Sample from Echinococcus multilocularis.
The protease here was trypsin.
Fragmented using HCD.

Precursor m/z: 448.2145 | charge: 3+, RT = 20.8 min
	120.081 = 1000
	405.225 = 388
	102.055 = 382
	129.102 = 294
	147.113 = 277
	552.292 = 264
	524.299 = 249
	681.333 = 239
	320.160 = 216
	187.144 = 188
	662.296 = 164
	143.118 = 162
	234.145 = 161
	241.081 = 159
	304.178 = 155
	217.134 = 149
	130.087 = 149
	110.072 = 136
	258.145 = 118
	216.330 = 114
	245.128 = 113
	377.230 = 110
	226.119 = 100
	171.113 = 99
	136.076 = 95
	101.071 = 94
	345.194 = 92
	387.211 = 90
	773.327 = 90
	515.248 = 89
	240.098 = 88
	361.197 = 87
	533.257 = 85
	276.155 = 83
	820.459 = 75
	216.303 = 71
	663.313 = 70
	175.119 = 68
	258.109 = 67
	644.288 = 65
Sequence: RFTFEEEQEK
Certainty: 99%
Other possibilities: none close
Formula: C59H87N15O21 | Precursor mass error: +1.2 ppm | Share of listed intensity explained: 68% | Bond coverage: 7 of 9 | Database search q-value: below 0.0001 | Neutral mass: 1341.622 Da | Residues the ladder does not order: R1-F2, E7-Q8
Annotated peaks:
147.113  y1
276.155  y2
533.257  y4
662.296  y5
304.178  b2
405.225  b3
552.292  b4
681.333  b5
129.102  y1-H2O
130.087  y1-NH3
258.145  y2-H2O
515.248  y4-H2O
644.288  y5-H2O
773.327  y6-H2O
387.211  b3-H2O
377.230  a3
524.299  a4
240.098  internal EQ-H2O
258.109  internal EQ
101.071  immonium Q
102.055  immonium E
120.081  immonium F